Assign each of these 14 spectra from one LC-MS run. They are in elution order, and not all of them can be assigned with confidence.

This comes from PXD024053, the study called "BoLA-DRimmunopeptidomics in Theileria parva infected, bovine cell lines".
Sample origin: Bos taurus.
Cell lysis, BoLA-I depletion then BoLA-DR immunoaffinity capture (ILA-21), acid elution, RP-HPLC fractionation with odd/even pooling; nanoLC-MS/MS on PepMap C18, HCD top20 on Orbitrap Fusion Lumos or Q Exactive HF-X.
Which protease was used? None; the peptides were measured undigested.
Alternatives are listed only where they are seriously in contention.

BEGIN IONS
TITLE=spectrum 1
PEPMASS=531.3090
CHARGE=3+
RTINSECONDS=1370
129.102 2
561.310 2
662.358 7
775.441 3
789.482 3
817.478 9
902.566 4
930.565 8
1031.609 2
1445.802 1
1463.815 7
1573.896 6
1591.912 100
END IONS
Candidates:
1. GPKRVAAHITGSNRK [0.90]
Chemical formula: C67H118N26O19; Bonds covered: 4 of 14; Observed mass: 1590.905 Da
Matched peaks: 129.102: y1-H2O+ | 561.310: y5+ | 662.358: y6+ | 775.441: y7+ | 789.482: a8+ | 817.478: b8+ | 902.566: a9+ | 930.565: b9+ | 1031.609: b10+ | 1445.802: b14+ | 1591.912: p+

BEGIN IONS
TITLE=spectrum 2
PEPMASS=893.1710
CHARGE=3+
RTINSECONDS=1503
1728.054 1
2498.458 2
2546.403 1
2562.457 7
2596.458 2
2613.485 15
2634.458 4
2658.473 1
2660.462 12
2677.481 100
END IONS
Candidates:
1. DLRPKKTRAM[Oxidation]RRRLNKHEENL [0.60]
2. other [0.40]
Observed mass: 2676.491 Da
Matched peaks: 2498.458: y20-CH4SO+ | 2546.403: b20+ | 2562.457: y20+ | 2677.481: p+

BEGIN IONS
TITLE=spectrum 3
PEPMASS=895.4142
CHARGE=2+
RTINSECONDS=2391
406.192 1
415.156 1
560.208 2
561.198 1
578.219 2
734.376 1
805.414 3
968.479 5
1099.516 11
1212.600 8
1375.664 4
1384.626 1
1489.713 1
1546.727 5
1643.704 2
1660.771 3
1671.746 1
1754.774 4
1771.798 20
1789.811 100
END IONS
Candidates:
1. ENGNYIMYARATSGDK [0.99]
Chemical formula: C75H116N22O27S; Bonds covered: 11 of 15; Protein's organism: Bos taurus; Observed mass: 1788.814 Da
Matched peaks: 406.192: y4+ | 415.156: b4+ | 560.208: b5-H2O+ | 561.198: b5-NH3+ | 578.219: b5+ | 734.376: y7+ | 805.414: y8+ | 968.479: y9+ | 1099.516: y10+ | 1212.600: y11+ | 1375.664: y12+ | 1384.626: b12+ | 1489.713: y13+ | 1546.727: y14+ | 1643.704: b15+ | 1660.771: y15+ | 1789.811: p+

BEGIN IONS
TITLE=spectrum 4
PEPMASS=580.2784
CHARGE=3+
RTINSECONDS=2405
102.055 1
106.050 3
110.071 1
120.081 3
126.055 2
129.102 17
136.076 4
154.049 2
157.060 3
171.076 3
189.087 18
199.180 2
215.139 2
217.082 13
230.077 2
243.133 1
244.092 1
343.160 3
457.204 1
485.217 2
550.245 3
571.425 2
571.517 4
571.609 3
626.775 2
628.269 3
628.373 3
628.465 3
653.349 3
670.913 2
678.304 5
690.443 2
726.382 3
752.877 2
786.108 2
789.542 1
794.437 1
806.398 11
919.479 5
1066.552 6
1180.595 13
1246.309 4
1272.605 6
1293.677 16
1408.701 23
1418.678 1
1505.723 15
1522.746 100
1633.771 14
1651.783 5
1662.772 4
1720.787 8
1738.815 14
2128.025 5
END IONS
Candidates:
1. SENDLNFIKQSKDGSG [0.99]
Chemical formula: C72H115N21O29; Bonds covered: 10 of 15; Protein's organism: Bos taurus; Observed mass: 1737.813 Da
Matched peaks: 102.055: imm(E) | 120.081: imm(F) | 189.087: a2+ | 217.082: b2+ | 230.077: internal ND | 244.092: internal EN | 343.160: internal NDL | 457.204: internal NDLN | 550.245: y6+ | 678.304: y7+ | 752.877: y14-H2O++ | 806.398: y8+ | 919.479: y9+ | 1066.552: y10+ | 1180.595: y11+ | 1293.677: y12+ | 1408.701: y13+ | 1505.723: y14-NH3+ | 1522.746: y14+ | 1633.771: y15-H2O+ | 1651.783: y15+ | 1738.815: p+

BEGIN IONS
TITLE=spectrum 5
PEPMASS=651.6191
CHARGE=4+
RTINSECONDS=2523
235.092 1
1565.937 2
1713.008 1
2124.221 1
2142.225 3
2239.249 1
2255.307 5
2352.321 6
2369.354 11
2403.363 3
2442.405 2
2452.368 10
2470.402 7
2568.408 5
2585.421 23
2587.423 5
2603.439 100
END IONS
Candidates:
1. AEPRKSRRKLMVIFSKVDLNTD [0.90]
Chemical formula: C113H195N35O33S; Bonds covered: 7 of 21; Protein's organism: Bos taurus; Observed mass: 2602.447 Da
Matched peaks: 235.092: y2+ | 1565.937: b13+ | 1713.008: b14+ | 2124.221: b18-H2O+ | 2142.225: b18+ | 2255.307: b19+ | 2352.321: b20-NH3+ | 2369.354: b20+ | 2403.363: y20+ | 2442.405: a21+ | 2470.402: b21+ | 2603.439: p+

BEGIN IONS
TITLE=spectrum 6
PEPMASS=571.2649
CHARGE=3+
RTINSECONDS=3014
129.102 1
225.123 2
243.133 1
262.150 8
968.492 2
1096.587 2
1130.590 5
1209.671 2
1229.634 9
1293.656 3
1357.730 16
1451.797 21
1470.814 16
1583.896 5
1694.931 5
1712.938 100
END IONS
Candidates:
1. GDDMYATFAHIQQKS [0.60]
2. other [0.40]
Observed mass: 1710.773 Da
Matched peaks: 1130.590: y10+ | 1293.656: y11+

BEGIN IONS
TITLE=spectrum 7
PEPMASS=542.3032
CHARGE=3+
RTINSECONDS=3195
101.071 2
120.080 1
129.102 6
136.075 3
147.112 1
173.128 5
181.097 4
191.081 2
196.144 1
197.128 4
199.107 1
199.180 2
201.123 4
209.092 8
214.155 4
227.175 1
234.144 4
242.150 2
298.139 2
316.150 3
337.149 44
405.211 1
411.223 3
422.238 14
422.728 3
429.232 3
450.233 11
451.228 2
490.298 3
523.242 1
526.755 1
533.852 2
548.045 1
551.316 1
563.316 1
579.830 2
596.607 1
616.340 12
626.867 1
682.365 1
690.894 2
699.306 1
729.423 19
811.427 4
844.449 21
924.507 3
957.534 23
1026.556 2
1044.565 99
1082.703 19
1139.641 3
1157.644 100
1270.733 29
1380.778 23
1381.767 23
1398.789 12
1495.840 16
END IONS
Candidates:
1. EPAGLLLQLTNGSAAGL [0.90]
Chemical formula: C71H121N19O24; Bonds covered: 6 of 16; Protein's organism: Bos taurus; Observed mass: 1623.888 Da
Matched peaks: 101.071: imm(Q) | 199.107: a2+ | 199.180: internal LL-CO | 209.092: b2-H2O+ | 227.175: internal LL | 242.150: y3-H2O+ | 298.139: b3+ | 337.149: b4-H2O+ | 450.233: b5-H2O+ | 563.316: b6-H2O+ | 1026.556: y11-H2O+ | 1044.565: y11+ | 1139.641: y12-H2O+ | 1157.644: y12+ | 1270.733: y13+ | 1380.778: y15-H2O+ | 1381.767: y15-NH3+ | 1398.789: y15+ | 1495.840: y16+

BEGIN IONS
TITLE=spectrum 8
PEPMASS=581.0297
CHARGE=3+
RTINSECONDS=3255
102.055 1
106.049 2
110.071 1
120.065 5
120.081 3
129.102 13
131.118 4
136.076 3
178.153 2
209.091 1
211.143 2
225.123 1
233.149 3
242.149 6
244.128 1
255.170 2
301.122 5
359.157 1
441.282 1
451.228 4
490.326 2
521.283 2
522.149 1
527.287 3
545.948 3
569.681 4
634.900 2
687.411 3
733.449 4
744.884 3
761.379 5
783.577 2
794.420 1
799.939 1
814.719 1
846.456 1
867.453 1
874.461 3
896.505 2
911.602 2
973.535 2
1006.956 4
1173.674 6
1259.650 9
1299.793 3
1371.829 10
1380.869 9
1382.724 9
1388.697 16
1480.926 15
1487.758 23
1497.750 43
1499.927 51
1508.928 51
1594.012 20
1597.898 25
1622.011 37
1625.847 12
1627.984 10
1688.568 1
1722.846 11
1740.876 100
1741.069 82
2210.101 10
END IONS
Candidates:
1. LQKAFEIAKRIPIIT [0.99]
Chemical formula: C82H141N21O20; Bonds covered: 7 of 14; Observed mass: 1740.067 Da
Matched peaks: 102.055: y1-H2O+ | 120.065: y1+ | 120.081: imm(F) | 225.123: b2-NH3+ | 233.149: y2+ | 242.149: b2+ | 441.282: b4+ | 911.602: y8+ | 1371.829: y12+ | 1480.926: a13+ | 1499.927: y13+ | 1508.928: b13+ | 1594.012: a14+ | 1622.011: b14+ | 1627.984: y14+ | 1741.069: p+

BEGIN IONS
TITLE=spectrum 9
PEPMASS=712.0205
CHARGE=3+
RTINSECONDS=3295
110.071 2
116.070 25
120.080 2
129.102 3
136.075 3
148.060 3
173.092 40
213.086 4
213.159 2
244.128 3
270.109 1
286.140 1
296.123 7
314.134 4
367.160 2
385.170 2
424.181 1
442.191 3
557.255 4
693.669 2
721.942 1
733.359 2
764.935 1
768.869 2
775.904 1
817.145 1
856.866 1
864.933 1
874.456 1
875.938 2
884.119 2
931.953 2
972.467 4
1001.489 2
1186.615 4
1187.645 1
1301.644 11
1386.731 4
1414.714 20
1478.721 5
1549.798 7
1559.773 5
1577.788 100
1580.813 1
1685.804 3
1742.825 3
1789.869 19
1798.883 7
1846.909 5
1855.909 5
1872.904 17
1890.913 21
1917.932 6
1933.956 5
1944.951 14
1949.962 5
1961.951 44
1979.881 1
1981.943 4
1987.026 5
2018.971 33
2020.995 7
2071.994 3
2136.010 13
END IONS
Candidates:
1. VPRKSDLFQDDLYPDTAGP [0.90]
Chemical formula: C95H144N24O32; Bonds covered: 8 of 18; Protein's organism: Bos taurus; Observed mass: 2133.040 Da
Matched peaks: 116.070: y1+ | 120.080: imm(F) | 136.075: imm(Y) | 173.092: y2+ | 213.086: internal PD | 244.128: y3+ | 296.123: internal PDT-H2O | 314.134: internal PDT | 385.170: internal PDTA | 442.191: y5-H2O+ | 557.255: y6+ | 972.467: b17-H2O++ | 1186.615: b10+ | 1301.644: b11+ | 1386.731: a12+ | 1414.714: b12+ | 1549.798: a13+ | 1559.773: b13-H2O+ | 1577.788: b13+ | 1789.869: b15+ | 1872.904: b16-H2O+ | 1890.913: b16+ | 1933.956: a17+ | 1961.951: b17+ | 2018.971: b18+

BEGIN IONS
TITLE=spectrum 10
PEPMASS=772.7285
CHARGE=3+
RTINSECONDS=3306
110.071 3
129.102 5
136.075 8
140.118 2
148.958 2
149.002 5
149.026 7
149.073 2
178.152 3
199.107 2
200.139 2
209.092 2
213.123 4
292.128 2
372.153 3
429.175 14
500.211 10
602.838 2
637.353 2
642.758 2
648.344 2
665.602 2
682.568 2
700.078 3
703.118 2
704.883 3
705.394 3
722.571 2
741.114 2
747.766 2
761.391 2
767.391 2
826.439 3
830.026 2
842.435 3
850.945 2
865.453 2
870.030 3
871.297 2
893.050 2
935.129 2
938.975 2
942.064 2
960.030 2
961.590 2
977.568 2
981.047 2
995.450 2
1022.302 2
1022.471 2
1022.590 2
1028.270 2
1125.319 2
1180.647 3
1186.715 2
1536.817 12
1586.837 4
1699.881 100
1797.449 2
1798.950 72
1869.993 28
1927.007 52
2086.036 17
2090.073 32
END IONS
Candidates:
1. EPYGAVYQINVLRDRSQNPP [0.90]
Chemical formula: C102H158N30O32; Bonds covered: 9 of 19; Observed mass: 2315.164 Da
Matched peaks: 136.075: imm(Y) | 199.107: a2+ | 209.092: b2-H2O+ | 213.123: y2+ | 292.128: internal YQ | 372.153: b3-H2O+ | 429.175: b4-H2O+ | 500.211: b5-H2O+ | 648.344: y11++ | 704.883: y12++ | 1536.817: y13+ | 1699.881: y14+ | 1798.950: y15+ | 1869.993: y16+ | 1927.007: y17+ | 2086.036: b18-H2O+ | 2090.073: y18+

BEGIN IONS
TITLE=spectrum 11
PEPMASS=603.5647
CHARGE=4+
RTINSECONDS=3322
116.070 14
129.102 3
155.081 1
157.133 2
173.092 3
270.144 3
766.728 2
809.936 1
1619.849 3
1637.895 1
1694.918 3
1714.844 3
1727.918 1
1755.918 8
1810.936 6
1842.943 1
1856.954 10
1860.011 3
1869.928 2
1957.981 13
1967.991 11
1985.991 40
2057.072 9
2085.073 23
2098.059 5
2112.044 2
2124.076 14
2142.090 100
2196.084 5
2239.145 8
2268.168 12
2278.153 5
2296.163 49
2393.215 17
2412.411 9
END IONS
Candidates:
1. ALDKWTEYRITAVAHTEVGPGP [0.90]
Chemical formula: C109H167N29O33; Bonds covered: 8 of 21; Protein's organism: Bos taurus; Observed mass: 2410.230 Da
Matched peaks: 116.070: y1+ | 155.081: y2-H2O+ | 157.133: a2+ | 173.092: y2+ | 270.144: y3+ | 809.936: b14++ | 1727.918: a15+ | 1755.918: b15+ | 1856.954: b16+ | 1967.991: b17-H2O+ | 1985.991: b17+ | 2057.072: a18+ | 2085.073: b18+ | 2124.076: b19-H2O+ | 2142.090: b19+ | 2239.145: b20+ | 2268.168: a21+ | 2278.153: b21-H2O+ | 2296.163: b21+

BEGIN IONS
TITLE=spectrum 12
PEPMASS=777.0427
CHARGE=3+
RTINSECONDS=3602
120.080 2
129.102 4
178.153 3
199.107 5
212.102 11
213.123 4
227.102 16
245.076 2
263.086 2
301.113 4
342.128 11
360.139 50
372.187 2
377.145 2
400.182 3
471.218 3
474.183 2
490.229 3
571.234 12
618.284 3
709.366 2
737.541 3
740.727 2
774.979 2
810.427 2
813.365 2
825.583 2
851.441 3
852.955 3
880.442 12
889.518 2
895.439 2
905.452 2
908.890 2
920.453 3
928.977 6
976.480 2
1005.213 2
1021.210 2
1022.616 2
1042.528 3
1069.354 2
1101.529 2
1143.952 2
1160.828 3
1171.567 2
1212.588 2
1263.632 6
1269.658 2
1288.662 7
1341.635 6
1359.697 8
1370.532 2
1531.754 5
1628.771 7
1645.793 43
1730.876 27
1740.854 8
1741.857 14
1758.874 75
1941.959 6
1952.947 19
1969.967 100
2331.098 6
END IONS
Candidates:
1. GAGDVAFVKHSTVFDNLPNPED [0.99]
Chemical formula: C103H153N27O35; Bonds covered: 11 of 21; Protein's organism: Bos taurus; Observed mass: 2328.106 Da
Matched peaks: 120.080: imm(F) | 199.107: internal PE-CO | 212.102: internal PN | 227.102: internal PE | 245.076: y2-H2O+ | 263.086: y2+ | 301.113: b4+ | 342.128: y3-H2O+ | 360.139: y3+ | 372.187: a5+ | 377.145: internal FDN | 400.182: b5+ | 471.218: b6+ | 474.183: y4+ | 490.229: internal FDNL | 571.234: y5+ | 618.284: b7+ | 976.480: b19-H2O++ | 1269.658: b13+ | 1531.754: b15+ | 1628.771: b16-NH3+ | 1645.793: b16+ | 1730.876: a17+ | 1740.854: b17-H2O+ | 1741.857: b17-NH3+ | 1758.874: b17+ | 1952.947: b19-NH3+ | 1969.967: b19+

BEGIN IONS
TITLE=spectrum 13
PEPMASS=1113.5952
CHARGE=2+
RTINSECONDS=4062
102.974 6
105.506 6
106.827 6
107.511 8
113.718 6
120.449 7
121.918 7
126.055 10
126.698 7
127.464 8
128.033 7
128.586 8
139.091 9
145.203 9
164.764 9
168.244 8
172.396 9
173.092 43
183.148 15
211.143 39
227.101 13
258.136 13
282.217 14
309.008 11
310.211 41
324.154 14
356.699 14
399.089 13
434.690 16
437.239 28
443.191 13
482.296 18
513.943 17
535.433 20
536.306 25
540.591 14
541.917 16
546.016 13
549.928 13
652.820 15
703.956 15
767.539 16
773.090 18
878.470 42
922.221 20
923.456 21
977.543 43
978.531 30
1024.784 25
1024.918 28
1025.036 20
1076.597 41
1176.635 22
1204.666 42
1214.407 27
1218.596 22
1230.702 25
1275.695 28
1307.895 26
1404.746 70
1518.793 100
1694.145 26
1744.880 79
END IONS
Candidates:
1. ETVAIHNIVVQAENPEPLVPG [0.90]
Chemical formula: C99H160N26O32; Bonds covered: 8 of 20; Protein's organism: Bos taurus; Observed mass: 2225.176 Da
Matched peaks: 173.092: y2+ | 310.211: internal PLV | 324.154: internal PEP | 437.239: internal PEPL | 443.191: internal QAEN | 482.296: y5+ | 536.306: internal PEPLV | 878.470: b8+ | 977.543: b9+ | 1204.666: b11+ | 1275.695: b12+ | 1404.746: b13+ | 1518.793: b14+ | 1744.880: b16+

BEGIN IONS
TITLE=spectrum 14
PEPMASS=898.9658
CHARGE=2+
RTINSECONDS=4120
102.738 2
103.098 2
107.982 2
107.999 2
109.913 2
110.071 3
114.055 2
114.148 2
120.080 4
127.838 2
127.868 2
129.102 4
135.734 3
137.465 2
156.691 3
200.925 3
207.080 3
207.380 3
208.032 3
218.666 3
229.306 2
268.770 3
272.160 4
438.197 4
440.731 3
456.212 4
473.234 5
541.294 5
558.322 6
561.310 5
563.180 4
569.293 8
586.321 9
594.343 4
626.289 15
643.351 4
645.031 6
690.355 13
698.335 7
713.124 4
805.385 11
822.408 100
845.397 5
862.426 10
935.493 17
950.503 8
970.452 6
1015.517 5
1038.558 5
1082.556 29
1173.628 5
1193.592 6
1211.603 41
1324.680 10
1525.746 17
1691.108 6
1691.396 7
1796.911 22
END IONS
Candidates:
1. TGISNLEFIPVHNLEN [0.90]
Chemical formula: C80H125N21O26; Bonds covered: 7 of 15; Protein's organism: Bos taurus; Observed mass: 1795.917 Da
Matched peaks: 110.071: imm(H) | 120.080: imm(F) | 272.160: b3+ | 456.212: b5-NH3+ | 473.234: b5+ | 558.322: a6+ | 561.310: internal PVHNL | 569.293: b6-NH3+ | 586.321: b6+ | 626.289: y5+ | 690.355: internal PVHNLE | 698.335: b7-NH3+ | 805.385: y7-NH3+ | 822.408: y7+ | 845.397: b8-NH3+ | 862.426: b8+ | 935.493: y8+ | 1082.556: y9+ | 1193.592: y10-H2O+ | 1211.603: y10+ | 1324.680: y11+ | 1525.746: y13+ | 1796.911: p+